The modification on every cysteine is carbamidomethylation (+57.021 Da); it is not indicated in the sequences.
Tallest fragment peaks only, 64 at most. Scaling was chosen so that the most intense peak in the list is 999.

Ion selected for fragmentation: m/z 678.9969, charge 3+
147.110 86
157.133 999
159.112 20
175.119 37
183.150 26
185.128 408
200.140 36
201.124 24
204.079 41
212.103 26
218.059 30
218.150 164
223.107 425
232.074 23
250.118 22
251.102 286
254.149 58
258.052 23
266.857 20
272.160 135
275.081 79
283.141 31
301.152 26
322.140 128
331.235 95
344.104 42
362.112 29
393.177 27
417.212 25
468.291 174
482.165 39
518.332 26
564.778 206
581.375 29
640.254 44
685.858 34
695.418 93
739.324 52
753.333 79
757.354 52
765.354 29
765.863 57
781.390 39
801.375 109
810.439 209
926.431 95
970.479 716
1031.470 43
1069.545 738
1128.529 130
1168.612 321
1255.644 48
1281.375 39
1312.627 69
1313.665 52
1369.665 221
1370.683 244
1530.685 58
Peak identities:
147.110  y1 +K
218.150  y2 +A
331.235  y3 +I
468.291  y4 +H
581.375  y5 +L
695.418  y6 +N
810.439  y7 +D
970.479  y8 +C
1069.545  y9 +V
1168.612  y10 +V
1255.644  y11 +S
1369.665  y13 +GG
765.354  y14++ +C
185.128  b2 +AI
272.160  b3 +S
200.140  y2-H2O
201.124  y2-NH3
254.149  b3-H2O
417.212  b4-H2O
157.133  a2
204.079  internal AC-CO
218.059  internal CG
223.107  internal SY-CO
232.074  internal AC
251.102  internal SY
275.081  internal CGG
301.152  internal GGSV
322.140  internal SYA
362.112  internal CGGS
Assignment: AISYACGGSVVCDNLHIAK (firm, 99%)
PTMs: only the fixed ones | Chemical formula: C86H139N25O28S2 | Monoisotopic mass: 2033.9663 Da | Precursor mass error: +1.3 ppm | Share of listed intensity explained: 77% | Cleavages seen: 15 of 18 | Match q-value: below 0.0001 | Organism: Sordaria macrospora | Measured neutral mass: 2033.969 Da | Residues the ladder does not order: A1-I2, Y4-A5

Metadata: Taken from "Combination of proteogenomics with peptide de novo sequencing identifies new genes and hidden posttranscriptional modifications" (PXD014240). The sample originates from Sordaria macrospora. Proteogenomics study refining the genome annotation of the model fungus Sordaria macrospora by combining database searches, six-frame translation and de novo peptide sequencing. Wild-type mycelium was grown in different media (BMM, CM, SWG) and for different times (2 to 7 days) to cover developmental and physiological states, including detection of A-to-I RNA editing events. Conditions of this sample: strain: R19027 (wild type); genotype: wild type; genome: PRJNA391581; material: mycelium; time: 7 days; medium: BMM liquid medium; method: trypsin digestion, pH 8. The digestion used trypsin.